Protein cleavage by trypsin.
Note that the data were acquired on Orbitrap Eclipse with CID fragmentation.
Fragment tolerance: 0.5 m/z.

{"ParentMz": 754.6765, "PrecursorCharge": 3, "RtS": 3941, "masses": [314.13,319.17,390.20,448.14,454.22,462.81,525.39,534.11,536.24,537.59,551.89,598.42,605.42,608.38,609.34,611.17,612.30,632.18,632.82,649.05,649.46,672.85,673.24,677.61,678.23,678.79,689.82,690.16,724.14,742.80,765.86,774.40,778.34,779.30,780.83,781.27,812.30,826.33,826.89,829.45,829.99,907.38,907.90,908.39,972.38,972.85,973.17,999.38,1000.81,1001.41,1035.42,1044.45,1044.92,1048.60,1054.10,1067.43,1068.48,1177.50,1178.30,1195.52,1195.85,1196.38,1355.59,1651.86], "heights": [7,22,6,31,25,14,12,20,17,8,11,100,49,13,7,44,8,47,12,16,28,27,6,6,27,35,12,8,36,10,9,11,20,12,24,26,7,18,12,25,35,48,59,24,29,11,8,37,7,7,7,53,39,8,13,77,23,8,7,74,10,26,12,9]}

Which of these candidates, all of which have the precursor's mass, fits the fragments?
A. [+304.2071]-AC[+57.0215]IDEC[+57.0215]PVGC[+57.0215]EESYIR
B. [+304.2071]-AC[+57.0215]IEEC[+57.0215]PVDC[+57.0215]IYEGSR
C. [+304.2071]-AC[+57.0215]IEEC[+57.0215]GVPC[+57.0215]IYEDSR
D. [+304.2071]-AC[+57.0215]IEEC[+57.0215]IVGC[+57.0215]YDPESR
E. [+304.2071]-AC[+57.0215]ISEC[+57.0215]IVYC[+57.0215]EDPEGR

[+304.2071]-AC[+57.0215]IEEC[+57.0215]PVDC[+57.0215]IYEGSR, choice B. The matched b and y ions number 3 for A, 16 for B, 10 for C, 11 for D and 2 for E.

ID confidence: 0.99
Assignments:
598.42  y10++
1067.43  b6
1195.52  y10
907.90  b12++
1044.45  b15++
907.38  b5
632.18  b8++
611.17  y5
999.38  y8
724.14  y6
448.14  y4
972.38  b13++
649.46  b3
678.23  y11++
454.22  b5++
1068.48  b6 iso1
319.17  y3
778.34  b4
826.33  b11++
536.24  b2
1355.59  y11
689.82  b9++
779.30  b4 iso1
742.80  y12++
1177.50  y10-H2O
612.30  y5 iso1
1001.41  b14++
1035.42  b15-H2O++
390.20  b4++